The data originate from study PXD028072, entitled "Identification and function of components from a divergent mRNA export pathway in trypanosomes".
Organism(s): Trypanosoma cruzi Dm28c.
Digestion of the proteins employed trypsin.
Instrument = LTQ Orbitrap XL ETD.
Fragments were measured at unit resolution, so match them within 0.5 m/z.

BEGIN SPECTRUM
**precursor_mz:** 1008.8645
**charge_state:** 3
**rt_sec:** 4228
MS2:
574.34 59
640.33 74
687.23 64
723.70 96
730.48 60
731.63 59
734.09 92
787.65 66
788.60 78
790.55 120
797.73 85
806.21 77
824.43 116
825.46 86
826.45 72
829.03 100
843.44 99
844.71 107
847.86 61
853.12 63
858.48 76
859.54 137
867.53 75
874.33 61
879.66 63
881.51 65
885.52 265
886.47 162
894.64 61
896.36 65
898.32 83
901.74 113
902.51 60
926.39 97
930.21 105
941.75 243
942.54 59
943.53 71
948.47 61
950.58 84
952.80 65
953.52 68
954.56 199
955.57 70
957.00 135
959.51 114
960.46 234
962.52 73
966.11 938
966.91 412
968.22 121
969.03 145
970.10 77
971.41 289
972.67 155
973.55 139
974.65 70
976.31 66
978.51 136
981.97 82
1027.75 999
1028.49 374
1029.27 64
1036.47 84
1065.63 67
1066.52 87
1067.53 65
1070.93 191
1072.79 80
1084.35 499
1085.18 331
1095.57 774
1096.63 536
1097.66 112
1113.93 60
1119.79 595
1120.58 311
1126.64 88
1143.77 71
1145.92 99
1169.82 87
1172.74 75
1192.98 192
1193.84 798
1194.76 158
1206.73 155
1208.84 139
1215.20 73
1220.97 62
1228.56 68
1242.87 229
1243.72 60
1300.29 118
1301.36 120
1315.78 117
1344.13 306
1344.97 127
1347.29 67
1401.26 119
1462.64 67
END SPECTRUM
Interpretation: GAPISDVFAIGDC[Carbamidomethyl]AANEKLPLPTLAAVASR
Assignment confidence: 99%
Modifications: carbamidomethylation on C13 | Molecular formula: C133H218N36O42S | Share of listed intensity explained: 43% | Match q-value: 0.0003 | Protein's organism: Trypanosoma cruzi | Observed mass: 3023.572 Da | Order taken from the database: G1-I4, C13-A15, N16-E17, P20-L21, A25-R30
What each peak is:
m/z 574.34: y6
m/z 640.33: b7
m/z 687.23: y7
m/z 788.60: y8
m/z 790.55: y15++
m/z 829.03: y24+++
m/z 844.71: b17++
m/z 858.48: b9
m/z 885.52: y9
m/z 886.47: y9 13C
m/z 941.75: y18++
m/z 953.52: b10-H2O
m/z 971.41: b10
m/z 1027.75: y20++
m/z 1028.49: b11
m/z 1070.93: b21++
m/z 1084.35: y21++
m/z 1095.57: y11
m/z 1096.63: y11 13C
m/z 1119.79: y22++
m/z 1169.82: b23++
m/z 1192.98: y23++
m/z 1208.84: y12
m/z 1242.87: y24++
m/z 1300.29: y25++
m/z 1344.13: y26++